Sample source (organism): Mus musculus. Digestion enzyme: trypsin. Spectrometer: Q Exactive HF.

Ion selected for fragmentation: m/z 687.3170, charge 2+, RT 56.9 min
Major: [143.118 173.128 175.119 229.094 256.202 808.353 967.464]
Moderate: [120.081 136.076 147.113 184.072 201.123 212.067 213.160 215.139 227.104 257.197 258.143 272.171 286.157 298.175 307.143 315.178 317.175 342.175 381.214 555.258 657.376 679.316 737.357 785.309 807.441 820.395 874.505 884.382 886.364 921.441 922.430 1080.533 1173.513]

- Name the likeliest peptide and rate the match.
  #1 SISSLTDDTFC(+57.02)K - 0.99

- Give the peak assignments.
  - y1 +K, 147.113
- y2 +C(+57.02), 307.143
- y4 +TF, 555.258
- y6 +DD, 785.309
- y7 +T, 886.364
- y10 +SSL, 1173.513
- b2 +SI, 201.123
- a2, 173.128
- imm F, 120.081

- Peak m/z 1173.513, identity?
  The ion at m/z 1173.513 is y10, corresponding to the last 10 residues (SSLTDDTFCK), charge 1+.

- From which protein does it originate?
  Mimecan (Ogn, Q62000), residues 245 to 256.

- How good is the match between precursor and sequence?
  Computed m/z 687.3163, giving +1.0 ppm error.